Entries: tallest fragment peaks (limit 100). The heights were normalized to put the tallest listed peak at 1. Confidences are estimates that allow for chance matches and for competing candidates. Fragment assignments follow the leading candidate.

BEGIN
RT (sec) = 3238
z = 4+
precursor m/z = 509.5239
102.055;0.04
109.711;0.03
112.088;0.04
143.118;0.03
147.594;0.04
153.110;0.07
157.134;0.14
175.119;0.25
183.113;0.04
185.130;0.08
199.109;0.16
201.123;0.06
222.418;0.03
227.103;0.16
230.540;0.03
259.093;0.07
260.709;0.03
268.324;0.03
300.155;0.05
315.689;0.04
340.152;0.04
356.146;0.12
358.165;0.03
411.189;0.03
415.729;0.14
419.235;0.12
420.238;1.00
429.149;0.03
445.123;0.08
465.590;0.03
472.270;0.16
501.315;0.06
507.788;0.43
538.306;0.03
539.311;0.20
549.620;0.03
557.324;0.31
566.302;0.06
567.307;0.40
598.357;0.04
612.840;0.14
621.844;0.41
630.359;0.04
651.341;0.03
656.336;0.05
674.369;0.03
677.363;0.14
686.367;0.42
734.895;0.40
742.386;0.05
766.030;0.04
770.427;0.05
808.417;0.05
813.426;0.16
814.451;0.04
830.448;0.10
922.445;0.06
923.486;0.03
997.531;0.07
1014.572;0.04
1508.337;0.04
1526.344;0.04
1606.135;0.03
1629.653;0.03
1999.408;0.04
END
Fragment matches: 175.119 [y1] | 630.359 [y5] | 315.689 [y5^2] | 830.448 [y7] | 415.729 [y7^2] | 472.270 [y8^2] | 1014.572 [y9] | 507.788 [y9^2] | 557.324 [y10^2] | 621.844 [y11^2] | 686.367 [y12^2] | 734.895 [y13^2] | 808.417 [y14^2] | 420.238 [b1] | 567.307 [b2] | 922.445 [b5] | 742.386 [y6-NH3] | 813.426 [y7-NH3] | 997.531 [y9-NH3] | 612.840 [y11-H2O^2] | 677.363 [y12-H2O^2] | 539.311 [a2] | 157.134 [internal AI-CO] | 185.130 [internal AI] | 199.109 [internal PE-CO] | 227.103 [internal PE] | 259.093 [internal EE] | 300.155 [internal EVA] | 340.152 [internal EEV-H2O] | 356.146 [internal PEE] | 358.165 [internal EEV] | 102.055 [immonium E] | 112.088 [immonium R-NH3]
Peptide: [iTRAQ8plex]-DFPEEVAIAEELGRR
Est. probability: 99%
Modified residues: an iTRAQ 8-plex tag on the N-terminus
Formula: C82[13C]7H143N24[15N]O29
Monoisotopic mass: 2034.0689 Da
Matched intensity: 82%
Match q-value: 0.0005
Precursor neutral mass: 2034.066 Da
Residues whose order the peaks leave open: A9-E10, E11-R14

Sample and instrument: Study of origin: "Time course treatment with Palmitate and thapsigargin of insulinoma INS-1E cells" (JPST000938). The material is from Rattus rattus. The proteins had been digested by trypsin. Measured on LTQ Orbitrap Velos (HCD).